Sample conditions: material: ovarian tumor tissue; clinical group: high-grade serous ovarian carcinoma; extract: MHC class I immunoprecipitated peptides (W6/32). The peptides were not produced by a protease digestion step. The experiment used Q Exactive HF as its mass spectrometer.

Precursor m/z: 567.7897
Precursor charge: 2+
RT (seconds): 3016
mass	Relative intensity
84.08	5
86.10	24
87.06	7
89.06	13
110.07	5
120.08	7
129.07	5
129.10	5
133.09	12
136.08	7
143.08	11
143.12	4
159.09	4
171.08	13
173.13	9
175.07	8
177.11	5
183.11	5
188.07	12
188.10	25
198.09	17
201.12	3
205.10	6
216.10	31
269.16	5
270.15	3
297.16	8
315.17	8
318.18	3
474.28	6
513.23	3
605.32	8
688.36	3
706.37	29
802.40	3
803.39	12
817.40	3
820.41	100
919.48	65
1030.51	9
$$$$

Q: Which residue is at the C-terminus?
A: Tryptophan, written W.

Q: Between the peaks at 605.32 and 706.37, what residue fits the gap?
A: Difference 101.05, in line with threonine (T) (residue mass 101.05).

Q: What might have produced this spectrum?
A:
1. NTVNTMRLW - 99%

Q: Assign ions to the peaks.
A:
- 205.10: y1
- 318.18: y2
- 474.28: y3
- 605.32: y4
- 706.37: y5
- 820.41: y6
- 919.48: y7
- 216.10: b2
- 315.17: b3
- 817.40: b7
- 688.36: y5-H2O
- 802.40: y6-H2O
- 803.39: y6-NH3
- 198.09: b2-H2O
- 297.16: b3-H2O
- 513.23: b5-NH3
- 87.06: a1
- 188.10: a2
- 173.13: int(TV-CO)
- 183.11: int(TV-H2O)
- 201.12: int(TV)
- 86.10: immonium L/I
- 159.09: immonium W

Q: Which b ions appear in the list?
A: b2, b3 and b7.

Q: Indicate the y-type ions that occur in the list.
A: y1, y2, y3, y4, y5, y6 and y7.

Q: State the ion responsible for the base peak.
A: The ion at m/z 820.41 is y6, corresponding to the last 6 residues (NTMRLW), charge 1+.

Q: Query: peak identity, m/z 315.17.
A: m/z 315.17 is labelled b3, which refers to the first 3 residues (NTV), charge 1+.